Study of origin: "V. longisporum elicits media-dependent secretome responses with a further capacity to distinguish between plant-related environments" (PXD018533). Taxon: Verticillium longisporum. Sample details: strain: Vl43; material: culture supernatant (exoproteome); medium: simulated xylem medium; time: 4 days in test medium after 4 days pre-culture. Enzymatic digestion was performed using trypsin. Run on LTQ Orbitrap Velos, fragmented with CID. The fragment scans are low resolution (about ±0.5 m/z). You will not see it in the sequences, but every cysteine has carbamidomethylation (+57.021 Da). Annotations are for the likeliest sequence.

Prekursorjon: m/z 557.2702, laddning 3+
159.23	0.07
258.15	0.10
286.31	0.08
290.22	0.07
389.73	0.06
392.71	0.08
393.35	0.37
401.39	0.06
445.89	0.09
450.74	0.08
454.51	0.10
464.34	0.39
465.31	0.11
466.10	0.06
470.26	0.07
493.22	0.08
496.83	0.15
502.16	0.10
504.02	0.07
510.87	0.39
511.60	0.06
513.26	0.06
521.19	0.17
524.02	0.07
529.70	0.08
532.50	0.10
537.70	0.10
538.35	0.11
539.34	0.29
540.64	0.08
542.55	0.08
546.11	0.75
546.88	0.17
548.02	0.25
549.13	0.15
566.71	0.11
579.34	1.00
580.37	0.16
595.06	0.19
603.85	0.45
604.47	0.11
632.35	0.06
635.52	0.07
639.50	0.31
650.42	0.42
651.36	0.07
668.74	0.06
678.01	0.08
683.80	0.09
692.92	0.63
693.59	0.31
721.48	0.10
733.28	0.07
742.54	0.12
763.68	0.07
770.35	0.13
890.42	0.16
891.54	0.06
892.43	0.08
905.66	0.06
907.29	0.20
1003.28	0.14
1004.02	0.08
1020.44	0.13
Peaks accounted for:
393.35  y3
464.34  y4
579.34  y5
290.22  y5²⁺
650.42  y6
892.43  y8
566.71  y10²⁺
692.92  y12²⁺
742.54  y13²⁺
286.31  b2
401.39  b3
538.35  b4
389.73  b6²⁺
454.51  b7²⁺
1020.44  b8
510.87  b8²⁺
546.11  b9²⁺
603.85  b10²⁺
639.50  b11²⁺
632.35  y6-H2O
595.06  b10-H2O²⁺
258.15  a2
465.31  y4 M+1
580.37  y5 M+1
651.36  y6 M+1
Peptide: WVDHPE(me)ELADAFAR
Probability correct: 80%
Runners-up: WVDHPEE(me)LADAFAR - 5%; something unlisted - 15%
The peaks do not settle the modification site.
Observed mass: 1668.789 Da